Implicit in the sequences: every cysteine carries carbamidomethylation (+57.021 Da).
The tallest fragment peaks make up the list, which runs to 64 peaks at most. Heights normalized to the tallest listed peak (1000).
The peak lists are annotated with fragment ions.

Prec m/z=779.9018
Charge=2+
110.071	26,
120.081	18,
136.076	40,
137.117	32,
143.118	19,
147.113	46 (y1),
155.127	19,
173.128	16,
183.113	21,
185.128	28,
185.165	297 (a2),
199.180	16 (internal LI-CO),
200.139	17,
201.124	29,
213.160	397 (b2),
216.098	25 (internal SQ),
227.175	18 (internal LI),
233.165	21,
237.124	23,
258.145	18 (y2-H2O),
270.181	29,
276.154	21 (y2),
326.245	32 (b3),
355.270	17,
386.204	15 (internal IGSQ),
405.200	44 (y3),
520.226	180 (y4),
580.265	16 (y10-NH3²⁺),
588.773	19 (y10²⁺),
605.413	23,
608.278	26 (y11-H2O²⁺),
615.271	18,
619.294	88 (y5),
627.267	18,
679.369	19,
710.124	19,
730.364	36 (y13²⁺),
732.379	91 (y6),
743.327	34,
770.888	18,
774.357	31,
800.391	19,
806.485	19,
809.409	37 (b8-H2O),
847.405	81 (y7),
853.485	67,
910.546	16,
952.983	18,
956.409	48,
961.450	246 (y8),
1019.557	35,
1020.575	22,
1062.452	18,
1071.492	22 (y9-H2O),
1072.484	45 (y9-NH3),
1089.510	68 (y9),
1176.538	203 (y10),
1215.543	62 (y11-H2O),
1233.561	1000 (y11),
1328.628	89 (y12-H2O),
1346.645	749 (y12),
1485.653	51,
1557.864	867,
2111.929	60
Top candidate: VLIGSQNDLVDEEK
Estimated probability: 0.99
Chemical formula: C66H111N17O26; Theoretical neutral mass: 1557.7886 Da; Precursor mass error: +0.3 ppm; Bond coverage: 13 of 13; Species: Homo sapiens; Observed mass: 1557.789 Da; Order not shown by the fragments: none

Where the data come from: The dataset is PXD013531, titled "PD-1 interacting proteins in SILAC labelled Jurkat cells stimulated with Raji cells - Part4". This sample is of Homo sapiens origin. The sample: strain: Jurkat T cells with heavy-labelled Raji B cells; material: PD-1-OST affinity-purified complexes from cell lysate; extract: Strep-Tactin affinity purification. Proteolytic enzyme: trypsin. Note that the instrument was Orbitrap Fusion Lumos. These are deconvoluted peaks, so an ion of higher charge, the precursor included, can appear at its 1+ m/z.